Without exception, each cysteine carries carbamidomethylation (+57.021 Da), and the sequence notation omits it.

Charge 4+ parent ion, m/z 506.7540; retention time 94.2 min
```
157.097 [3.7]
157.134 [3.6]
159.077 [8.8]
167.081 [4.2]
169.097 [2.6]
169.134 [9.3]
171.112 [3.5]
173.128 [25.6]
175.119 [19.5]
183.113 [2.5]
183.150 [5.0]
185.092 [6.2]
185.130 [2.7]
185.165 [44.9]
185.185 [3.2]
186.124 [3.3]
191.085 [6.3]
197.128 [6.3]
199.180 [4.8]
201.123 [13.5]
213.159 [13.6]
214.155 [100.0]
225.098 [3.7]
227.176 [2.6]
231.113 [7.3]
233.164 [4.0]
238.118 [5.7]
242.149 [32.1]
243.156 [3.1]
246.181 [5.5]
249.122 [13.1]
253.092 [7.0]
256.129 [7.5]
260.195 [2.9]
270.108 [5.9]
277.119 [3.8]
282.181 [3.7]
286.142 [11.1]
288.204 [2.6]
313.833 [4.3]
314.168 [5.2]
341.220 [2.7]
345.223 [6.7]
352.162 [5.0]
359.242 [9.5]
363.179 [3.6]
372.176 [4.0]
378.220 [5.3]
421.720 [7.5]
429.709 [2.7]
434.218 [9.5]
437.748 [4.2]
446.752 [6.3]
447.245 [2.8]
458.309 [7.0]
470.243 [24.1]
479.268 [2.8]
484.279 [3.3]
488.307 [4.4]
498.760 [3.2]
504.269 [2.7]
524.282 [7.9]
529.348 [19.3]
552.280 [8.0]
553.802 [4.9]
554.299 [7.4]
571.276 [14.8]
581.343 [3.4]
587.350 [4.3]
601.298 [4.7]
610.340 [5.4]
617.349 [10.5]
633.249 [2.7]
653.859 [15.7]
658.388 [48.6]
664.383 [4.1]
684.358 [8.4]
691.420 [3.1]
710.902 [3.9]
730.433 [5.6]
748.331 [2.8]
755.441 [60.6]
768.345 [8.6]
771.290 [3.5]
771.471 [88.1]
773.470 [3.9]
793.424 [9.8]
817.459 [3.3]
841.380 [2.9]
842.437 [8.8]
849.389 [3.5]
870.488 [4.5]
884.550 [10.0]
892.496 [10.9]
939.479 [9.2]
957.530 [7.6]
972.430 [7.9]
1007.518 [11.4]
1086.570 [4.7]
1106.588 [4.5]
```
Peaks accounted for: 175.119 y1, 363.179 y3, 434.218 y4, 571.276 y5, 286.142 y5²⁺, 684.358 y6, 842.437 y8, 421.720 y8²⁺, 939.479 y9, 470.243 y9²⁺, 313.833 y9³⁺, 768.345 b9, 972.430 b11
Shortlist:
* GPGGHSFGAFGLPSAIHAMGR - fairly confident
Elemental formula: C90H134N28O24S; Theoretical neutral mass: 2022.9846 Da; Precursor mass error: +1.1 ppm; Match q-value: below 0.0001; Order taken from the database: G1-A9, F10-G11, S14-A15, M19-G20
Probable second peptide in the scan: VLSIVDHPALDAIR [z=3] - 213.159 b2, 288.204 y2, 359.242 y3, 587.350 y5, 658.388 y6, 755.441 y7, 892.496 y8, 1106.588 y10

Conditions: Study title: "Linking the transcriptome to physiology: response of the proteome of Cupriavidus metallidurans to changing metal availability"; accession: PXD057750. The sample analysed here came from Cupriavidus metallidurans CH34. Proteolysis: trypsin. Peptides were fragmented with HCD and the spectra were recorded on Orbitrap Exploris 480.